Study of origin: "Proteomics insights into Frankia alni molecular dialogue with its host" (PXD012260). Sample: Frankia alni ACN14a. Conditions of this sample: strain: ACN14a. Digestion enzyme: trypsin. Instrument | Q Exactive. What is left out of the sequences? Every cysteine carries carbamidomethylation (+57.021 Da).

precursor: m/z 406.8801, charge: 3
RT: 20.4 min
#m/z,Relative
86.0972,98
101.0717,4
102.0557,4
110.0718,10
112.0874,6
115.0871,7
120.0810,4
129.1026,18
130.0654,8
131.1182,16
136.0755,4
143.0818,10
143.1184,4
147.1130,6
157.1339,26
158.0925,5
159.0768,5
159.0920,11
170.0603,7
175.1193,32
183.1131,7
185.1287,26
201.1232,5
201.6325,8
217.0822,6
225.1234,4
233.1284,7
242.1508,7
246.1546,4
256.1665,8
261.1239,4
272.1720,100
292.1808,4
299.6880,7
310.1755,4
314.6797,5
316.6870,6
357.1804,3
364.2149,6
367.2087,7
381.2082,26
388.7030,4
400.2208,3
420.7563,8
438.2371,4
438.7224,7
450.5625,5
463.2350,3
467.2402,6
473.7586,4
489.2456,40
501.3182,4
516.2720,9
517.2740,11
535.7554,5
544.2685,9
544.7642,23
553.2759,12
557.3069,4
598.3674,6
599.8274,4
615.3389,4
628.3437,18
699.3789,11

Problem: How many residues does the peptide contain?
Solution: It has 10 residues.

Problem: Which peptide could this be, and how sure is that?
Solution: {"LQTDEVAMRR": "99%"}

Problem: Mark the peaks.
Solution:
86.0972 → L/I immonium
101.0717 → Q immonium
102.0557 → E immonium
112.0874 → R-NH3 immonium
158.0925 → y(1)-NH3
175.1193 → y(1)
225.1234 → b(2)-NH3
242.1508 → b(2)
316.6870 → y(5)(2+)
381.2082 → y(6)(2+)
438.7224 → y(7)(2+)
489.2456 → y(8)(2+)
516.2720 → y(4)-NH3
544.2685 → y(9)-H2O(2+)
544.7642 → y(9)-NH3(2+)
553.2759 → y(9)(2+)
615.3389 → y(5)-NH3